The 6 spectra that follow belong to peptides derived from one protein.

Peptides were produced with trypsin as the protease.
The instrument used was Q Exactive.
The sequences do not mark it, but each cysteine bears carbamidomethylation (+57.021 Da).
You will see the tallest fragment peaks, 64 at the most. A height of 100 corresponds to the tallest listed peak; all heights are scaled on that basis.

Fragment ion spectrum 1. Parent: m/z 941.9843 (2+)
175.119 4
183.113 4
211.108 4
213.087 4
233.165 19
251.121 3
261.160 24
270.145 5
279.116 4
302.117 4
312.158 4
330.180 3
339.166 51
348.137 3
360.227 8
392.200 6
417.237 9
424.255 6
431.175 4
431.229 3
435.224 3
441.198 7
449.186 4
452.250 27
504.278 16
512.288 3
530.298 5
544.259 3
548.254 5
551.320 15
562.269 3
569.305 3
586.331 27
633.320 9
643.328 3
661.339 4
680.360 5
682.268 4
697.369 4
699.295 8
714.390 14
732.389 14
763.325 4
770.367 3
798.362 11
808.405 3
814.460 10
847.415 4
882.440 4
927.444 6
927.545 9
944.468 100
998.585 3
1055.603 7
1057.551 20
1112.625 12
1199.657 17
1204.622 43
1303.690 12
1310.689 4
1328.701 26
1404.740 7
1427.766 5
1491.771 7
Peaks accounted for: internal PD (213.087), a2 (233.165), internal FM-CO (251.121), b2 (261.160), internal FM (279.116), internal PDV (312.158), y3 (360.227), b3 (392.200), internal DVES (431.175), internal STVF (435.224), internal PDVE (441.198), y5 (504.278), b5-H2O (562.269), y6 (633.320), b6-H2O (661.339), y7 (732.389), b7-H2O (808.405), y8 (847.415), y9-NH3 (927.444), y9 (944.468), y10 (1057.551), y11 (1204.622), y12 (1303.690), y13 (1404.740), y14 (1491.771)
Sequence: IFMSTVFIPDVESGNVK - confident, 99%

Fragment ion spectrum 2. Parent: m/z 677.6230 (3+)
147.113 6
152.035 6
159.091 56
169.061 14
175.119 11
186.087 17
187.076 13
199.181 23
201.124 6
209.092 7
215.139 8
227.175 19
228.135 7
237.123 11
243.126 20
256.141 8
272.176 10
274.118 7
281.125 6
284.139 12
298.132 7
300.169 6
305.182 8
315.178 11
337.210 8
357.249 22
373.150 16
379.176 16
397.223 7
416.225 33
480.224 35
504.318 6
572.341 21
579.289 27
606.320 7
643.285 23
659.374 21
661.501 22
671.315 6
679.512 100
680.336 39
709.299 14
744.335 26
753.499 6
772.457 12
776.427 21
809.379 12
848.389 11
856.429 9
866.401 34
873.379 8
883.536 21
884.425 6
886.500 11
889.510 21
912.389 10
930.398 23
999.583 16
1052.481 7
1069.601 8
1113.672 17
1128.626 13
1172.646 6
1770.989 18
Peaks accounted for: imm. W (159.091), b2-NH3 (169.061), y1 (175.119), b2 (186.087), y3-CH4SO (315.178), internal GEW (373.150), y3 (379.176), y4-CH4SO (416.225), y4 (480.224), y5-CH4SO (579.289), y5 (643.285), b6 (671.315), y6-CH4SO (680.336), y6 (744.335), y7-CH4SO (809.379), y8-CH4SO (866.401), y7 (873.379), y8-H2O (912.389), y8 (930.398), y9-CH4SO (1052.481)
Sequence: GQGEWIEDWGETYTGM(ox)R - confident, 99%

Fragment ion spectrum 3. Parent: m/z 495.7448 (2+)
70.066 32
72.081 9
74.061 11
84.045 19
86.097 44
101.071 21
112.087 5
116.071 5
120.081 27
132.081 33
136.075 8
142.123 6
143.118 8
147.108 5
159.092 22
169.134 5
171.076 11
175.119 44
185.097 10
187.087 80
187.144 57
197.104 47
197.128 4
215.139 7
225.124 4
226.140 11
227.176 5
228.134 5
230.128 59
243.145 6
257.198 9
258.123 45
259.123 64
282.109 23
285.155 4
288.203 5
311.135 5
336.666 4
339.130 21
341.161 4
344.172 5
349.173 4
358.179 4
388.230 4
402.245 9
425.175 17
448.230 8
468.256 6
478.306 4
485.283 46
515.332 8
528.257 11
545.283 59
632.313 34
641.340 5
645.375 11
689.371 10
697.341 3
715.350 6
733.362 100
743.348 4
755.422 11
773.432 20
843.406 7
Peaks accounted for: imm. P (70.066), imm. T (74.061), imm. R-NH3 (112.087), imm. W (159.092), y1 (175.119), a2 (230.128), b2 (258.123), b3-H2O (341.161), y2-NH3 (344.172), y6-H2O 2+ (358.179), y3 (448.230), y4-NH3 (528.257), y4 (545.283), y5 (632.313), y6-H2O (715.350), y6 (733.362)
Sequence: AWTSPSWR - confident, 99%

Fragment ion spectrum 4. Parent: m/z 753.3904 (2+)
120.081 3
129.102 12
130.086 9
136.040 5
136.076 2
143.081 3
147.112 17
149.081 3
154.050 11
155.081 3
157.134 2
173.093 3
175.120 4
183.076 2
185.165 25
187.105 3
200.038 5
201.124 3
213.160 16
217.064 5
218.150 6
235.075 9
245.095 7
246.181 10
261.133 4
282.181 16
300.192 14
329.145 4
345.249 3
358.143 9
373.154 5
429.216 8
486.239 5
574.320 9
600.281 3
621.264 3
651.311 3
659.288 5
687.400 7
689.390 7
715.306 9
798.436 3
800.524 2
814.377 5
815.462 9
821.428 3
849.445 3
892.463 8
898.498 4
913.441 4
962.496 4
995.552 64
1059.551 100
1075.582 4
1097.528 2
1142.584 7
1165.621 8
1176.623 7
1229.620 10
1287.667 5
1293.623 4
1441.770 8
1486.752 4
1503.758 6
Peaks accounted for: y1-H2O (129.102), y1-NH3 (130.086), y1 (147.112), a2 (185.165), internal LS (201.124), b2 (213.160), internal SM(ox)-H2O (217.064), internal SM(ox) (235.075), internal M(ox)P (245.095), y2 (246.181), b3-H2O (282.181), b3 (300.192), y3 (345.249), internal PM(ox)Q (373.154), b4-H2O (429.216), internal PM(ox)QI (486.239), y5 (574.320), internal PM(ox)QIN (600.281), y6 (687.400), internal PM(ox)QIND (715.306), y7-NH3 (798.436), y7 (815.462), y8-CH4SO (898.498), y8 (962.496), y9-CH4SO (995.552), y9 (1059.551), b10-CH4SO (1097.528), y10-CH4SO (1142.584), y11-CH4SO (1229.620), y11 (1293.623)
Sequence: VLSM(ox)PM(ox)QINDVVK - confident, 99%
Looks chimeric with: EAQTCDLKELVAK [z=2] - y2 (218.150), b3 (329.145), y7 (800.524), y9 (1075.582), y10 (1176.623)

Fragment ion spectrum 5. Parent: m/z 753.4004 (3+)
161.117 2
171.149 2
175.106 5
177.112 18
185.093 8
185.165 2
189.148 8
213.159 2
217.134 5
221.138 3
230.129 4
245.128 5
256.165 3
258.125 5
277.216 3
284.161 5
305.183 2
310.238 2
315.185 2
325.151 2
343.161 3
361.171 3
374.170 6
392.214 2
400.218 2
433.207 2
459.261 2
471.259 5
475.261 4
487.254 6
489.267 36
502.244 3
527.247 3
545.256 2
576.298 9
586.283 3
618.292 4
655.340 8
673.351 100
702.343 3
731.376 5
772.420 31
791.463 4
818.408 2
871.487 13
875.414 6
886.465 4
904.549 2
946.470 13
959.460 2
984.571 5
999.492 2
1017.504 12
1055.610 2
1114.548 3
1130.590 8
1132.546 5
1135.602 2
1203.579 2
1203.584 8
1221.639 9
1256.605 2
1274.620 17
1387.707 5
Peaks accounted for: internal PS (185.093), internal LV-CO (185.165), internal LV (213.159), internal PF-CO (217.134), a2 (230.129), internal PF (245.128), internal AAL (256.165), b2 (258.125), internal VPS (284.161), y3 (305.183), internal PSGT (343.161), internal PFE (374.170), y4 (392.214), y5-H2O (471.259), internal PFEL (487.254), y5 (489.267), b4 (502.244), internal PSPSGT (527.247), y6 (576.298), internal PFPFE (618.292), y7-H2O (655.340), y7 (673.351), internal PFPFEL (731.376), y8 (772.420), y9 (871.487), b7 (875.414), y10 (984.571), y11 (1055.610), b10 (1132.546), b11 (1203.584), b12-H2O (1256.605), b12 (1274.620), b13 (1387.707)
Sequence: WAPFPFELSGAALVVPSPSGTK - confident, 99%

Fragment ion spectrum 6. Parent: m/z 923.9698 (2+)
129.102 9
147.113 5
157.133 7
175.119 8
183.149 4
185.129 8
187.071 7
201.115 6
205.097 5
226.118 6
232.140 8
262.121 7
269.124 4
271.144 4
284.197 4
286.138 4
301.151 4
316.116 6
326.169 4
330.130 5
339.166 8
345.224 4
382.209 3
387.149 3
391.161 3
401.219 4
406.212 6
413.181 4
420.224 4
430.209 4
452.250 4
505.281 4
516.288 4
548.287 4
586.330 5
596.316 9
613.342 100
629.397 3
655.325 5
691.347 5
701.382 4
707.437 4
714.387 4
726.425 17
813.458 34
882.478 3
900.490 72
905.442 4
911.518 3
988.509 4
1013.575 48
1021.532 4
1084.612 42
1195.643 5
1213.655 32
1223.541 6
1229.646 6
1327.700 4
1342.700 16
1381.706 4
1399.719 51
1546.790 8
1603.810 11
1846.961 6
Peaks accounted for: y1 (175.119), internal GE (187.071), internal GF (205.097), b3-H2O (226.118), y2 (232.140), internal PGN (269.124), b4 (301.151), internal GEE (316.116), internal EEA (330.130), y3 (345.224), internal LPGN (382.209), internal GEEA (387.149), internal GFGE (391.161), b5-H2O (430.209), y5 (516.288), y6-NH3 (596.316), y6 (613.342), y7 (726.425), y8 (813.458), y9-H2O (882.478), y9 (900.490), y10 (1013.575), y11 (1084.612), y12-H2O (1195.643), y12 (1213.655), y13 (1342.700), y14-H2O (1381.706), y14 (1399.719), y15 (1546.790), y16 (1603.810)
Sequence: GSVGFGEEALSSLPGNIGR - confident, 99%
Looks chimeric with: ALVFDQGDRITQSISCADVADVCVK [z=3] - y1 (147.113), b2 (185.129), b3 (284.197), y3 (406.212), y4 (505.281), y6 (691.347), y8 (905.442), y11 (1223.541)

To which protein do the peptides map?
Prolyl endopeptidase (LOC112289886, A0A2K1JRJ6, Physcomitrium patens).

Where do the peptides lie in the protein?
AWTSPSWR (42-49), IFMSTVFIPDVESGNVK (72-88), WAPFPFELSGAALVVPSPSGTK (92-113), GQGEWIEDWGETYTGMR (197-213), VLSMPMQINDVVK (362-374), GSVGFGEEALSSLPGNIGR (589-607).

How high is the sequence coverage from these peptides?
Coverage 12% (96/783 residues).